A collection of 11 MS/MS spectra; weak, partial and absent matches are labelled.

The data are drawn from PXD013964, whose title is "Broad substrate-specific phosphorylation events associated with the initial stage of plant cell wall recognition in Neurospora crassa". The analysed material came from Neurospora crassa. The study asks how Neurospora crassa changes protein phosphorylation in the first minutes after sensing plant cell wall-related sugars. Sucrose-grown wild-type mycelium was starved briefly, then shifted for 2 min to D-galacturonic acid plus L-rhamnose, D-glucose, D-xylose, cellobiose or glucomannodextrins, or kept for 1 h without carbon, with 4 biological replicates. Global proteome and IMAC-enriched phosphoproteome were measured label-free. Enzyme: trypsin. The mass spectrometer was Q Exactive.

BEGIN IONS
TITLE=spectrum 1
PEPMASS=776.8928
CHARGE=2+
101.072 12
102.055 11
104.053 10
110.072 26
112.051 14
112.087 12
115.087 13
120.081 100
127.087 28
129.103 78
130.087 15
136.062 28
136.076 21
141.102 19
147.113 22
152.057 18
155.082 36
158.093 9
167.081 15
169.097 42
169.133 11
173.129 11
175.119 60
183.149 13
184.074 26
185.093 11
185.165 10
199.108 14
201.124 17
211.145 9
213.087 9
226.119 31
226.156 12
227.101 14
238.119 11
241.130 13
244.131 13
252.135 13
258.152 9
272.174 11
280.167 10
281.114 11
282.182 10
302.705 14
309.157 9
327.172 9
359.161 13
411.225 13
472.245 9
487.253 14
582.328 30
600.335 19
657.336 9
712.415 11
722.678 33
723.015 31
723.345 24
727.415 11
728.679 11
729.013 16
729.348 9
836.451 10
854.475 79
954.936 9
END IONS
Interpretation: KDDKIPT[Phospho]IAISDR selected as M+1
Confidence in the match: 45%
Also possible: KDDKIPTIAIS[Phospho]DR selected as M+1 (prob. 35%)
The peaks do not settle the modification site.
Ion assignments for the leading candidate: 175.119 = y1, 244.131 = b2, 359.161 = b3, 487.253 = b4, 600.335 = b5, 158.093 = y1-NH3, 472.245 = y4-H2O, 854.475 = y8-H3PO4, 226.119 = b2-H2O, 227.101 = b2-NH3, 582.328 = b5-H2O, 727.415 = precursor-H3PO4 2+, 112.087 = immonium R-NH3

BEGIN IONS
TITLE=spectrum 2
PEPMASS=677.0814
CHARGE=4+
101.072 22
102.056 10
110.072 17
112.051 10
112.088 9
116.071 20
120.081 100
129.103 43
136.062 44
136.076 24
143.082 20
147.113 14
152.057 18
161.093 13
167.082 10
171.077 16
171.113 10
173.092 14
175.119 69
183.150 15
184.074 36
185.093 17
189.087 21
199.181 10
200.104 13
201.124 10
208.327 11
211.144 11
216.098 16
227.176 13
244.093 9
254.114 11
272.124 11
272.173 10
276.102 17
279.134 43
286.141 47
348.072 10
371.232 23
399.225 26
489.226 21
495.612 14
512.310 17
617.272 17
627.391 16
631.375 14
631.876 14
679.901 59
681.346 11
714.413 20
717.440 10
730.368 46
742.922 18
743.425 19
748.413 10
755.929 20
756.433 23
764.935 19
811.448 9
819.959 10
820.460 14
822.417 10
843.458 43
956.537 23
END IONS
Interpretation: STTNESGTTAQTS[Phospho]PSTSLRPGFLKR selected as M+1
Confidence in the match: 85%
Also possible: none
Ion assignments: 175.119 = y1, 717.440 = y6, 631.375 = y11 2+, 679.901 = y12 2+, 189.087 = b2, 714.413 = y13-H3PO4 2+, 764.935 = y14-H3PO4 2+, 171.077 = b2-H2O, 272.124 = b3-H2O, 161.093 = a2, 286.141 = int. PST, 101.072 = immonium Q, 102.056 = immonium E, 112.088 = immonium R-NH3, 120.081 = immonium F, 631.876 = y11 2+ iso1

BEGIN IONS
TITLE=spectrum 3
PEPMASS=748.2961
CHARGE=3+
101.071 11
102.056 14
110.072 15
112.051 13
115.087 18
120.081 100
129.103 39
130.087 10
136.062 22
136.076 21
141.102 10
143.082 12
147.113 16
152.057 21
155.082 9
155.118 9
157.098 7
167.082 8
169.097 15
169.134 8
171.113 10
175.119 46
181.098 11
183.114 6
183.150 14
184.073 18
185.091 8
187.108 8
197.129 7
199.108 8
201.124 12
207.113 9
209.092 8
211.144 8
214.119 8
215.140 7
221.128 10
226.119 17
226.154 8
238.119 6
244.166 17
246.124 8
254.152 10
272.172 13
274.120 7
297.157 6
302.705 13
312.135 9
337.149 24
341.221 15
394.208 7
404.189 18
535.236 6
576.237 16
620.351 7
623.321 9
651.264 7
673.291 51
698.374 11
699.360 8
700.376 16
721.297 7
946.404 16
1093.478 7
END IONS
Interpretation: APSNIS[Phospho]APMTFGS[Phospho]FPGDNDR selected as M+2
Confidence in the match: 50%
Also possible: APS[Phospho]NISAPMTFGS[Phospho]FPGDNDR selected as M+2 (prob. 25%); APSNISAPMT[Phospho]FGS[Phospho]FPGDNDR selected as M+2 (prob. 10%)
The peaks do not settle the modification site.
Ion assignments for the leading candidate: 175.119 = y1, 404.189 = y3, 576.237 = y5, 673.291 = y6, 337.149 = y6 2+, 169.097 = b2, 721.297 = b7, 946.404 = y9-H3PO4, 1093.478 = y10-H3PO4, 238.119 = b3-H2O, 623.321 = b7-H3PO4, 141.102 = a2, 120.081 = immonium F

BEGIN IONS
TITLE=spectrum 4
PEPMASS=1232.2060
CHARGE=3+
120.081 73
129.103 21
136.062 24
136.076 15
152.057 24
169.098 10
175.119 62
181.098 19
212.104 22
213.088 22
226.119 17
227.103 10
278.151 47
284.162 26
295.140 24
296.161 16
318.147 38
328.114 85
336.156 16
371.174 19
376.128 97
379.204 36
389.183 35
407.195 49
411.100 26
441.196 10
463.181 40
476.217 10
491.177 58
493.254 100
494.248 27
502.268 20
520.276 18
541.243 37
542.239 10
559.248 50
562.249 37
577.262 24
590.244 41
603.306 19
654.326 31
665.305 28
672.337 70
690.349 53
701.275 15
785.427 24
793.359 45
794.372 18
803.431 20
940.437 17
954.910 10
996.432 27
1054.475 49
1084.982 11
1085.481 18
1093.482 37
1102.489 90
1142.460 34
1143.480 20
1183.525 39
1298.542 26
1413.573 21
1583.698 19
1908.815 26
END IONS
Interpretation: STFASTIIPDDYVPPT[Phospho]PNNGLDDEGGFGAGDNGFR selected as M+1
Confidence in the match: 45%
Also possible: STFAST[Phospho]IIPDDYVPPTPNNGLDDEGGFGAGDNGFR selected as M+1 (prob. 35%)
The peaks do not settle the modification site.
Ion assignments for the leading candidate: 175.119 = y1, 379.204 = y3, 493.254 = y4, 665.305 = y6, 793.359 = y8, 940.437 = y9, 1054.475 = y11, 1183.525 = y12, 1298.542 = y13, 1413.573 = y14, 1583.698 = y16, 1908.815 = y19, 954.910 = y19 2+, 1142.460 = y22 2+, 336.156 = b3, 407.195 = b4, 996.432 = y20-H3PO4 2+, 1093.482 = y22-H3PO4 2+, 318.147 = b3-H2O, 389.183 = b4-H2O, 476.217 = b5-H2O, 577.262 = b6-H2O, 690.349 = b7-H2O, 803.431 = b8-H2O, 212.104 = int. PN, 213.088 = int. PD, 328.114 = int. PDD, 376.128 = int. PPT[Phospho], 441.196 = int. IPDD, 491.177 = int. PDDY, 590.244 = int. PDDYV, 120.081 = immonium F, 136.076 = immonium Y

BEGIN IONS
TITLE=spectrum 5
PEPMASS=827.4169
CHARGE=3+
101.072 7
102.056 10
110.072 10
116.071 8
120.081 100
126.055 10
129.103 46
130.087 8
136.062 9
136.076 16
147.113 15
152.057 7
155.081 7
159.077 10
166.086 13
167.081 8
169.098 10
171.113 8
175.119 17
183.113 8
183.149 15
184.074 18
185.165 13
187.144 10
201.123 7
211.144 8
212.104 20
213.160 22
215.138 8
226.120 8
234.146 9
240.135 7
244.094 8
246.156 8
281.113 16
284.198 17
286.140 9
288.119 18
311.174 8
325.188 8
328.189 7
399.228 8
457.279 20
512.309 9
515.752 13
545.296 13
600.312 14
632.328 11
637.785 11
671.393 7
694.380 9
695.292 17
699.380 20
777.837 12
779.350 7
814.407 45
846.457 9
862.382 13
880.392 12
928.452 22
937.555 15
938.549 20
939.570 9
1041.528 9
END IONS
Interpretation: ARTTS[Phospho]LSTPPPPNQFSLFPNVK selected as M+1
Confidence in the match: 20%
Also possible: ARTT[Phospho]SLSTPPPPNQFSLFPNVK selected as M+1 (prob. 10%); ART[Phospho]TSLSTPPPPNQFSLFPNVK selected as M+1 (prob. 10%); ARTTSLST[Phospho]PPPPNQFSLFPNVK selected as M+1 (prob. 10%)
The peaks do not settle the modification site.
Ion assignments for the leading candidate: 147.113 = y1, 457.279 = y4, 694.380 = y12 2+, 129.103 = y1-H2O, 130.087 = y1-NH3, 699.380 = b7-H3PO4, 779.350 = b7-H2O, 880.392 = b8-H2O, 286.140 = int. STP, 311.174 = int. PNV, 101.072 = immonium Q, 120.081 = immonium F

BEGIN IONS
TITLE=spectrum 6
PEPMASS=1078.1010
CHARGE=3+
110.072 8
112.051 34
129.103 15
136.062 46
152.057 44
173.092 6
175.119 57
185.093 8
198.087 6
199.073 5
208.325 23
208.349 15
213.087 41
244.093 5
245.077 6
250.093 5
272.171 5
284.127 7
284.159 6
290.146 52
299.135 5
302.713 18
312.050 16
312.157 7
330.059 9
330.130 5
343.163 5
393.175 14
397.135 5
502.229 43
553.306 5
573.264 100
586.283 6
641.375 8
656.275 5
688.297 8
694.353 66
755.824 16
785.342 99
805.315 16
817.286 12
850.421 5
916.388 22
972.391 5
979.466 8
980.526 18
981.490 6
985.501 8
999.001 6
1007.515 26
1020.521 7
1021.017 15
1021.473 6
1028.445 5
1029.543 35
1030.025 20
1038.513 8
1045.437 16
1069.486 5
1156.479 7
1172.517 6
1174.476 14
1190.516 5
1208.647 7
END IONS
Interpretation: EDS[Phospho]TATGSKETTPDVGSANEEEMPDAPDDR selected as M+1
Confidence in the match: 35%
Also possible: EDST[Phospho]ATGSKETTPDVGSANEEEMPDAPDDR selected as M+1 (prob. 30%); EDSTAT[Phospho]GSKETTPDVGSANEEEMPDAPDDR selected as M+1 (prob. 10%); EDSTATGSKETT[Phospho]PDVGSANEEEMPDAPDDR selected as M+1 (prob. 5%)
The peaks do not settle the modification site.
Ion assignments for the leading candidate: 175.119 = y1, 290.146 = y2, 502.229 = y4, 573.264 = y5, 688.297 = y6, 785.342 = y7, 393.175 = y7 2+, 916.388 = y8, 1045.437 = y9, 1174.476 = y10, 972.391 = y18 2+, 245.077 = b2, 1156.479 = y10-H2O, 1190.516 = b12-H3PO4, 284.127 = int. PDA, 312.157 = int. PDV

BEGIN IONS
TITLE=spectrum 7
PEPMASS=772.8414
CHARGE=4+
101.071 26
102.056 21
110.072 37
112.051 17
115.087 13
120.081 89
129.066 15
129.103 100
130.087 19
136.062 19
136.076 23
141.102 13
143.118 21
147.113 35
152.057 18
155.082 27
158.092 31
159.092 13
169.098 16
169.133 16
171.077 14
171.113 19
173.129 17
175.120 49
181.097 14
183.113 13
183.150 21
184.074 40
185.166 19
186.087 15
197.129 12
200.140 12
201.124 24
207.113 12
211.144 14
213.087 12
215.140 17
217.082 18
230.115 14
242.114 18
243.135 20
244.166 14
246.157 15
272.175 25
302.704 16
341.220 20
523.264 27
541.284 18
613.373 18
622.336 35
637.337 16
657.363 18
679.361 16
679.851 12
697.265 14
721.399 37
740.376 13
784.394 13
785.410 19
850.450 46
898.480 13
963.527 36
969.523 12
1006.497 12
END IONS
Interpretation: KAEEAKPDDDS[Phospho]GQDDDTQVLEVVNSFR selected as M+1
Confidence in the match: 45%
Also possible: KAEEAKPDDDSGQDDDT[Phospho]QVLEVVNSFR selected as M+1 (prob. 45%)
The peaks do not settle the modification site.
Ion assignments for the leading candidate: 175.120 = y1, 523.264 = y4, 622.336 = y5, 721.399 = y6, 850.450 = y7, 963.527 = y8, 200.140 = b2, 657.363 = b6, 158.092 = y1-NH3, 637.337 = y11-H2O 2+, 183.113 = b2-NH3, 341.220 = int. QVL, 101.071 = immonium Q, 102.056 = immonium E, 120.081 = immonium F

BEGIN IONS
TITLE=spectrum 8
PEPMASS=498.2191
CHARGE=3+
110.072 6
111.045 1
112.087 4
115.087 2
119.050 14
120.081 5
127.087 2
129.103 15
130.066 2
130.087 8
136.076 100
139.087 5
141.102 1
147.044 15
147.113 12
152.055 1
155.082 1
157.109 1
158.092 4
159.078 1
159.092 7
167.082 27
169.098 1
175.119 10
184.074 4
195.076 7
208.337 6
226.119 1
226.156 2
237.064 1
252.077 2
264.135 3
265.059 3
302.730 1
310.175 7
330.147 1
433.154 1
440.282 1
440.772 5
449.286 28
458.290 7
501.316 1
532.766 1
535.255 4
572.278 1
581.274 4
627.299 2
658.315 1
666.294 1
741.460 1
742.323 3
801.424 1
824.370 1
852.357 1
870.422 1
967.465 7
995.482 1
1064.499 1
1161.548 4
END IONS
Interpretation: YPS[Phospho]PPKDMWYK selected as M+1
Confidence in the match: 95%
Also possible: none
Ion assignments: 147.113 = y1, 310.175 = y2, 627.299 = y4, 742.323 = y5, 870.422 = y6, 967.465 = y7, 532.766 = y8 2+, 129.103 = y1-H2O, 130.087 = y1-NH3, 330.147 = b3-H3PO4, 226.156 = int. PK, 237.064 = int. PS[Phospho]-CO, 265.059 = int. PS[Phospho], 433.154 = int. DMW, 136.076 = immonium Y, 159.092 = immonium W

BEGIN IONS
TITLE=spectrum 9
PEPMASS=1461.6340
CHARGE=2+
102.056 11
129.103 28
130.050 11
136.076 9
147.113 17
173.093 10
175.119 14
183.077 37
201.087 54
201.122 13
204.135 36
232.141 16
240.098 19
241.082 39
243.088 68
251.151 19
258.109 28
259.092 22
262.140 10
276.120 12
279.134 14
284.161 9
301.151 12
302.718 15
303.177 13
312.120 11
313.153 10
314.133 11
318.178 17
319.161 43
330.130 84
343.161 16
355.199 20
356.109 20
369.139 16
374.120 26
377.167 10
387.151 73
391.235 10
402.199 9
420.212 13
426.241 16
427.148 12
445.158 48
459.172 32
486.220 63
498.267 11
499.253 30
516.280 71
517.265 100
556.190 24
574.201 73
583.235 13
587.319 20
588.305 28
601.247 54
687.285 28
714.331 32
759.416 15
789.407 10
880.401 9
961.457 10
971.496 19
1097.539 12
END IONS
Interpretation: ISITAASDYPDTDNVYGS[Phospho]PDQTNLAGR selected as M+1
Confidence in the match: 40%
Also possible: ISIT[Phospho]AASDYPDTDN[Deamidated]VYGSPDQTNLAGR (prob. 10%)
Ion assignments for the leading candidate: 175.119 = y1, 232.141 = y2, 303.177 = y3, 759.416 = y7, 971.496 = y9, 201.122 = b2, 1097.539 = y11-H3PO4, 136.076 = immonium Y

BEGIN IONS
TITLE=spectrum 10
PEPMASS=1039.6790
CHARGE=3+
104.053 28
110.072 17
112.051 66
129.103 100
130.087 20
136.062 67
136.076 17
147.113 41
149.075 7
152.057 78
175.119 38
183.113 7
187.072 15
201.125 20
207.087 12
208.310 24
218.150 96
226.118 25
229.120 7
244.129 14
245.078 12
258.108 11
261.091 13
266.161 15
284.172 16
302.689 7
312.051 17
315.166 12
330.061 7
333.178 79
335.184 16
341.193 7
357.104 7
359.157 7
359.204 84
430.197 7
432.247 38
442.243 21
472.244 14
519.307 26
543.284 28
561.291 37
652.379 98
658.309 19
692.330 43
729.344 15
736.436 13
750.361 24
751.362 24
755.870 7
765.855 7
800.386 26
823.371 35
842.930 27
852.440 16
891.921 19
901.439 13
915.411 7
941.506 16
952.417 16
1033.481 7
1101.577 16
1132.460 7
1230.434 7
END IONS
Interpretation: LDKDADAADS[Phospho]GDES[Phospho]DMS[Phospho]DSEMMEVDAK
Confidence in the match: 55%
Also possible: LDKDADAADS[Phospho]GDESDMS[Phospho]DS[Phospho]EMMEVDAK (prob. 20%); LDKDADAADSGDES[Phospho]DMS[Phospho]DS[Phospho]EMMEVDAK (prob. 10%); LDKDADAADS[Phospho]GDES[Phospho]DMSDS[Phospho]EMMEVDAK (prob. 5%)
The peaks do not settle the modification site.
Ion assignments for the leading candidate: 147.113 = y1, 218.150 = y2, 333.178 = y3, 432.247 = y4, 561.291 = y5, 692.330 = y6, 823.371 = y7, 952.417 = y8, 229.120 = b2, 472.244 = b4, 543.284 = b5, 658.309 = b6, 729.344 = b7, 800.386 = b8, 915.411 = b9, 129.103 = y1-H2O, 130.087 = y1-NH3, 315.166 = y3-H2O, 201.125 = a2, 258.108 = int. ADA, 359.157 = int. DKD, 430.197 = int. DKDA, 104.053 = immonium M

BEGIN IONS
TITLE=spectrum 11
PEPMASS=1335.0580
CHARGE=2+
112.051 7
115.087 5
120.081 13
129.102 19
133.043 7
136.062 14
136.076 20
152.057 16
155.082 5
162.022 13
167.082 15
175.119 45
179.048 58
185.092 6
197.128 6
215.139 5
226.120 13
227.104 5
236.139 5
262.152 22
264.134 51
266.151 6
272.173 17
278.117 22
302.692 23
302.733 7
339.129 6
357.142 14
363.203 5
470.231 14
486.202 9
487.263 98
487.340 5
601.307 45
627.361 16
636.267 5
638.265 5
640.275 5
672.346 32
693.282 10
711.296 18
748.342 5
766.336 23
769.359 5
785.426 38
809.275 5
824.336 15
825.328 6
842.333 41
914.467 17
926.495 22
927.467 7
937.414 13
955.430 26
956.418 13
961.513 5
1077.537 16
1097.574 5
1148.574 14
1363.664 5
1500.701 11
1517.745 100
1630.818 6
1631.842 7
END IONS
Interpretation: ADST[Phospho]LS[Phospho]DGMLPGSQAYELANPQSR selected as M+1
Confidence in the match: 50%
Also possible: ADS[Phospho]TLS[Phospho]DGMLPGSQAYELANPQSR selected as M+1 (prob. 50%)
The peaks do not settle the modification site.
Ion assignments for the leading candidate: 175.119 = y1, 262.152 = y2, 487.263 = y4, 601.307 = y5, 672.346 = y6, 785.426 = y7, 914.467 = y8, 1077.537 = y9, 1148.574 = y10, 1363.664 = y12, 1517.745 = y14, 1630.818 = y15, 1500.701 = y14-NH3, 357.142 = b4-H3PO4, 470.231 = b5-H3PO4, 809.275 = b8-H3PO4, 155.082 = int. PG, 226.120 = int. PQ, 136.076 = immonium Y